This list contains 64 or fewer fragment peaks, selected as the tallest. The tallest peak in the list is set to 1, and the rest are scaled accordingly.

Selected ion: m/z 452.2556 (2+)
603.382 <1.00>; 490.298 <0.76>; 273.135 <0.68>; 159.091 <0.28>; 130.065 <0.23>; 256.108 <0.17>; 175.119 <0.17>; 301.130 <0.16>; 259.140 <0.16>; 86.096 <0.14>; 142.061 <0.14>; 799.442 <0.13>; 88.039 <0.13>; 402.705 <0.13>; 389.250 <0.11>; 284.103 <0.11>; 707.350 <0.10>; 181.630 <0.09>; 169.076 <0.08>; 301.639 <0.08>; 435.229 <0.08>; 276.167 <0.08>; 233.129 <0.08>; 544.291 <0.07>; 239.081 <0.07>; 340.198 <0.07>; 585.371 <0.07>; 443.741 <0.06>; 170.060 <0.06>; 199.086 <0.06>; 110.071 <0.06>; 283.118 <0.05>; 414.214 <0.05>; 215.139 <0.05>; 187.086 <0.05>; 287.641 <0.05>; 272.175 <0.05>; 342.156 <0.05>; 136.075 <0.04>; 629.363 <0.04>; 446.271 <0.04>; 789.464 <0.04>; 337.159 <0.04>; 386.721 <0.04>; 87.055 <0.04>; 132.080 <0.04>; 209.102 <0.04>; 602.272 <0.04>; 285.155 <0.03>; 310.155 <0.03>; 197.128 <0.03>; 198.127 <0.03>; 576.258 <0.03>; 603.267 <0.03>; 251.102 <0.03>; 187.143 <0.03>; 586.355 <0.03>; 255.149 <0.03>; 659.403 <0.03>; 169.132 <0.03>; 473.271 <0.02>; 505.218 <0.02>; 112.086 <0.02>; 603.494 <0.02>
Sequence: NWLTITR (99%)
Monoisotopic mass: 902.4974 Da; Precursor mass error: -0.8 ppm; Matched intensity: 62%; Bonds covered: 6 of 6; From protein: Photosystem I assembly protein Ycf3 (ycf3, P61843); Taxon: Arabidopsis thaliana; Observed mass: 902.497 Da; Order not shown by the fragments: none
Peak assignments:
86.096,imm L/I
87.055,a1
112.086,imm R-17
159.091,imm W
175.119,y1
187.143,int LT-28
197.128,int LT-18
215.139,int LT
259.140,y2-17
273.135,a2
276.167,y2
283.118,b2-18
284.103,b2-17
301.130,b2
386.721,y6-17^2
389.250,y3
414.214,b3
443.741,p-17^2
473.271,y4-17
490.298,y4
585.371,y5-18
586.355,y5-17
603.382,y5
789.464,y6

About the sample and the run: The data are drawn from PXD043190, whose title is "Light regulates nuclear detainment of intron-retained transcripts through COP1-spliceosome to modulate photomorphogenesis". The sample originates from Arabidopsis thaliana. Sample conditions: genotype: DCS1 overexpression (YFP tag); treatment: immunoprecipitation bait DCS1 (YFP tag). The peptides come from proteins digested with trypsin. Fragmentation was carried out by HCD, with Orbitrap Fusion as the instrument.